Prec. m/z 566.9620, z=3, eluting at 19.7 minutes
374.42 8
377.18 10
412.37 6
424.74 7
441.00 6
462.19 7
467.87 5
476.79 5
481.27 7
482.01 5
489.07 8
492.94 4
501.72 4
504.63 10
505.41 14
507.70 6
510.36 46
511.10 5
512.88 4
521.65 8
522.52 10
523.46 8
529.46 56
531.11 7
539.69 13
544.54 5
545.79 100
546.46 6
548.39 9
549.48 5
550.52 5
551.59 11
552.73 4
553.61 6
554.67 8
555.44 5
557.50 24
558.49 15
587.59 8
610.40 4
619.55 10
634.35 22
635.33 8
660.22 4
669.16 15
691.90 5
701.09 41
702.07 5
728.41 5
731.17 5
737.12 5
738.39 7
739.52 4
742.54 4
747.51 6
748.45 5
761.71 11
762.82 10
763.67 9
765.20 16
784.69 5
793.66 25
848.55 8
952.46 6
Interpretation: IGKYM[+15.9949]ELTIEKSDR
Confidence: high, 99%
Theoretical neutral mass: 1697.8658 Da; Precursor error: -1.0 ppm; Intensity explained: 53%; Cleavages seen: 11 of 13; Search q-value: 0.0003; Organism: Bacillus subtilis; Measured neutral mass: 1697.864 Da; Residues whose order the peaks leave open: S12-R14
Marked peaks:
m/z 377.18: y3
m/z 505.41: y4
m/z 634.35: y5
m/z 747.51: y6
m/z 374.42: y6^2
m/z 848.55: y7
m/z 545.79: y9^2
m/z 619.55: y10^2
m/z 701.09: y11^2
m/z 765.20: y12^2
m/z 510.36: y12^3
m/z 793.66: y13^2
m/z 529.46: y13^3
m/z 738.39: b6
m/z 952.46: b8
m/z 635.33: y5 isotope
m/z 739.52: b6 isotope

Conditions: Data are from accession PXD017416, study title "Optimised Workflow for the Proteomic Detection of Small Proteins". This sample is of Bacillus subtilis subsp. subtilis str. 168 origin. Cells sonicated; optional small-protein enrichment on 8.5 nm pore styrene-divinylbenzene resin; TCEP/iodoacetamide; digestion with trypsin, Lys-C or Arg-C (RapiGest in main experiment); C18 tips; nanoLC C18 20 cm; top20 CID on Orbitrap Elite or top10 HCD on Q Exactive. Enzyme used for proteolysis: trypsin. The fragments were produced by CID. Fragment m/z values are accurate only to about 0.5.